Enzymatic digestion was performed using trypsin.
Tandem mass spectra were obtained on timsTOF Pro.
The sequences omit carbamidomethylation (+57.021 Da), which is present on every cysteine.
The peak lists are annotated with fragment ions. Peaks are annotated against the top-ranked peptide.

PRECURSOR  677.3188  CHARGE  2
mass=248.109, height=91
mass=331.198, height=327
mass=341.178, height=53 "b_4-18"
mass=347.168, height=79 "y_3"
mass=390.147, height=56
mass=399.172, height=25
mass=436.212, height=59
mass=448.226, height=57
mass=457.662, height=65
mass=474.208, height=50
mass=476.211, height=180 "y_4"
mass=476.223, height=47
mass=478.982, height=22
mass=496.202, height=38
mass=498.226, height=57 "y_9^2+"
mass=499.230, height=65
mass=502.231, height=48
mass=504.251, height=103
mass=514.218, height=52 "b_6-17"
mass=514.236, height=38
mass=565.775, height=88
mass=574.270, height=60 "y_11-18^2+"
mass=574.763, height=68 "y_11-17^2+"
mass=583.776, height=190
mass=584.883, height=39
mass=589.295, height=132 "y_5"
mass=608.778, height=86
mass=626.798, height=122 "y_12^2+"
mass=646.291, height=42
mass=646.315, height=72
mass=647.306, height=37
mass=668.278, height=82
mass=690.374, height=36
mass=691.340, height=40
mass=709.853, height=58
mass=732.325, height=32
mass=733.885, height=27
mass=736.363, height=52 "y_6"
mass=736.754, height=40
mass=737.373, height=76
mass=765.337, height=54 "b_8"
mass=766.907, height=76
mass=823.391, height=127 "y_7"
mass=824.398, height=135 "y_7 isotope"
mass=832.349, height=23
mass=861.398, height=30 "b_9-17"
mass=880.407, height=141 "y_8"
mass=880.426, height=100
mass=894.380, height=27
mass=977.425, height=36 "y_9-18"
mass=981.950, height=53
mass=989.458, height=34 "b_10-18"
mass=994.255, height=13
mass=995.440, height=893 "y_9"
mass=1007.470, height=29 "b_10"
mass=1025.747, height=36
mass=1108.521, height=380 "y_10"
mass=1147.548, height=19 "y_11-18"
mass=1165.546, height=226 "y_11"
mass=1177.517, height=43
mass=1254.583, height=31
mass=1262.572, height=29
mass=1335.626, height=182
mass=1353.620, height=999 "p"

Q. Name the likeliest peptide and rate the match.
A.
1. TSGLN[+0.9840]GSFIEGDR, very strong, 99%